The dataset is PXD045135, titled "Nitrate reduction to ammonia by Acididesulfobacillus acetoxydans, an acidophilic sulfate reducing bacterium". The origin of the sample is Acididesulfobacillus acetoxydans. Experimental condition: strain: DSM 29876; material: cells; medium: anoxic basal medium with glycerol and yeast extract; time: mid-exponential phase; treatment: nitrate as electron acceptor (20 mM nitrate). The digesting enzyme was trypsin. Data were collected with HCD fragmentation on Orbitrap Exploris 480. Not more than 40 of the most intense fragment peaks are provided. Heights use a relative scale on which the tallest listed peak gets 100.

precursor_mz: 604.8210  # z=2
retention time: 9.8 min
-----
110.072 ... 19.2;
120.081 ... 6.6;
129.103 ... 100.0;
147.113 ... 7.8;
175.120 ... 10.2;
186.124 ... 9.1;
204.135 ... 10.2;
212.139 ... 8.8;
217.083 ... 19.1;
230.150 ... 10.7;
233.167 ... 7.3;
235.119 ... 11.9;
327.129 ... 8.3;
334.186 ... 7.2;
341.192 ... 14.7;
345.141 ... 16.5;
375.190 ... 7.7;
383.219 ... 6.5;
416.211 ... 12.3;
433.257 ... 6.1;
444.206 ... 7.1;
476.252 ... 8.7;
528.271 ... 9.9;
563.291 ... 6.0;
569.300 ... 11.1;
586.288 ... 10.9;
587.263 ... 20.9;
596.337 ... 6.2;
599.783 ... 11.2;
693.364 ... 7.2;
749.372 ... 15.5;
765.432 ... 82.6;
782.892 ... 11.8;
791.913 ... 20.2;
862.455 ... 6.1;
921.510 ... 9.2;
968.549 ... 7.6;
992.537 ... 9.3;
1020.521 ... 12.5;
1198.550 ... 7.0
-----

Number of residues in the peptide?
It has 12 residues.

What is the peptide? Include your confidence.
TDAGVPVHVGEK, 95%

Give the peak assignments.
immonium H = 110.072; y1-H2O = 129.103; y1 = 147.113; b2 = 217.083; b4-H2O = 327.129; int. PVH = 334.186; b4 = 345.141; y7++ = 383.219; a5 = 416.211; int. VPVH = 433.257; b5 = 444.206; y5 = 569.300; y7 = 765.432; y9 = 921.510; y10 = 992.537

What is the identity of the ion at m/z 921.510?
m/z 921.510 is due to y9, that is, the last 9 residues (GVPVHVGEK), charge 1+.